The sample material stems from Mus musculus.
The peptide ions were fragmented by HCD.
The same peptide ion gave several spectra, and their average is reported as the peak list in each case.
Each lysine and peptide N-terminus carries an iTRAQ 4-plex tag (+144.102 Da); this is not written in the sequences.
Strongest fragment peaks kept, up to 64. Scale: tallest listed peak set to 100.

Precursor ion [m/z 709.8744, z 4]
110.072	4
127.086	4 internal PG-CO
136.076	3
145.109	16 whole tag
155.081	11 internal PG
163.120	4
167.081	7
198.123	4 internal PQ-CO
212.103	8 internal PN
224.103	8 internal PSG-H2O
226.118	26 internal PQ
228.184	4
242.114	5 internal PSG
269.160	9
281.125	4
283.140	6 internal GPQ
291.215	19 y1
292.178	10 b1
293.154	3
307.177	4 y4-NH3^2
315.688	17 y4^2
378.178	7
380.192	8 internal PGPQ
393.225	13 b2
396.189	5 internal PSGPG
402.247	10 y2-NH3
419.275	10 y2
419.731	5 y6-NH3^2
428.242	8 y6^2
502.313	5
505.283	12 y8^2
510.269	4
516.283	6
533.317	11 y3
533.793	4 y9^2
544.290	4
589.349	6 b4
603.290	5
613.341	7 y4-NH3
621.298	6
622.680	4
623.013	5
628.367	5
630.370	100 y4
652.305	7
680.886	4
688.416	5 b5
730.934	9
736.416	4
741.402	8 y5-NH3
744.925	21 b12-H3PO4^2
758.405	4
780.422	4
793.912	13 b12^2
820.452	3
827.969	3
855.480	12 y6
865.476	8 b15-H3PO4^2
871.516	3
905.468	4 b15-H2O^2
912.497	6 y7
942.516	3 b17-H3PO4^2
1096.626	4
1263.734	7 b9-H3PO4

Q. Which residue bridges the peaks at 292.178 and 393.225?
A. For a gap of 101.047, the match is threonine (T), with residue mass 101.048.

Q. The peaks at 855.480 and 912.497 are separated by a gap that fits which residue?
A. The residue matching the gap of 57.017 is glycine (G), residue mass 57.021.

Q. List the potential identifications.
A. FTPVVSKFS(ph)PGAPSGPGPQPNQK, 0.85 / FTPVVS(ph)KFSPGAPSGPGPQPNQK, 0.10
These differ only in where the modification sits.